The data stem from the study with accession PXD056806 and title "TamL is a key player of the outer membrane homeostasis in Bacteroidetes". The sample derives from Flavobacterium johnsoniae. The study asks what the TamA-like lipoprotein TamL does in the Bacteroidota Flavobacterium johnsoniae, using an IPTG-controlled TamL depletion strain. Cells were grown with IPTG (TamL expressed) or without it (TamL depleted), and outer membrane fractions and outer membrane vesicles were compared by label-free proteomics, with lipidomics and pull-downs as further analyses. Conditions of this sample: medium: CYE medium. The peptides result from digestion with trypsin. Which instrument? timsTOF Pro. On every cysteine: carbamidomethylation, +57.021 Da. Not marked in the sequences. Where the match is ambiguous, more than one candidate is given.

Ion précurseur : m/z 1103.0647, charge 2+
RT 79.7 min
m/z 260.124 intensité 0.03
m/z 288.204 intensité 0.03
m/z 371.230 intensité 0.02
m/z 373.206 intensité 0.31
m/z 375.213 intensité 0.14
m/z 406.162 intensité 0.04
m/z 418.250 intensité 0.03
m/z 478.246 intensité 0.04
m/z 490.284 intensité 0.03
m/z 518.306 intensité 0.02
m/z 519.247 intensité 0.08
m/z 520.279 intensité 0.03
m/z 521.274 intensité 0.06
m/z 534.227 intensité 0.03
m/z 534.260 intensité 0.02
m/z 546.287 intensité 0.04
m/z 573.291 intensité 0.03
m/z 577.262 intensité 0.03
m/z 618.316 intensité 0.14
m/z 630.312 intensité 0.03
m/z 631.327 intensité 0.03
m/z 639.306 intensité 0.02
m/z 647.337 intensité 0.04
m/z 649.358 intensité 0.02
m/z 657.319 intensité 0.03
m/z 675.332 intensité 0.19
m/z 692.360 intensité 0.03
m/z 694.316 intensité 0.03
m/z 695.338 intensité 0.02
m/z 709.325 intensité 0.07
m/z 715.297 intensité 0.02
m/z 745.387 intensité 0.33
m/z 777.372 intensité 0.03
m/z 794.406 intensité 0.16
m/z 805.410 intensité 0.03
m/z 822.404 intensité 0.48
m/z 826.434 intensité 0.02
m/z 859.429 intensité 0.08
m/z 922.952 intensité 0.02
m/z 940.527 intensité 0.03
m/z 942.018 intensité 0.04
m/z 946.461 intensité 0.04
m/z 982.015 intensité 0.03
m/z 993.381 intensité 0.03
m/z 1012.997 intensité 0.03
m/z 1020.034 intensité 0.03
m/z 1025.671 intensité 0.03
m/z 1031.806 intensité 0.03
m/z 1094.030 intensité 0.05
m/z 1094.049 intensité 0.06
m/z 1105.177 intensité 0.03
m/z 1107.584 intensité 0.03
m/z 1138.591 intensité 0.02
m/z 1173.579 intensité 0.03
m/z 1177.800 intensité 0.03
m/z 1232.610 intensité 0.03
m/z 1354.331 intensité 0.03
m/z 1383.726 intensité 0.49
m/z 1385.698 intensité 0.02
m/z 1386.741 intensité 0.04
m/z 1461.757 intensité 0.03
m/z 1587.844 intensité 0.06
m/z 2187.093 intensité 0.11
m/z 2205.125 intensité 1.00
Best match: VFEELGFPLNLSNPQFPEK - 99%
Mods: none
Calculated monoisotopic mass: 2204.1154 Da
Share of listed intensity explained: 71%
Cleavages seen: 9 of 18
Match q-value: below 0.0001
Species: Flavobacterium johnsoniae
Residues whose order the peaks leave open: V1-L5, P8-L9, N10-L11, P14-Q15, P17-K19
Peak labels: 2205.125 is parent, 1383.726 is y12, 822.404 is b7, 745.387 is y6, 373.206 is y3, 675.332 is b6, 794.406 is y14 2+, 618.316 is b5, 519.247 is FEEL internal, 859.429 is y7, 1094.049 is parent-H2O 2+, 1587.844 is y14, 521.274 is y9-H2O 2+, 946.461 is y8, 647.337 is a6, 406.162 is FEE internal, 1173.579 is y10, 657.319 is b6-H2O, 520.279 is y4, 630.312 is y5-H2O, 692.360 is y12 2+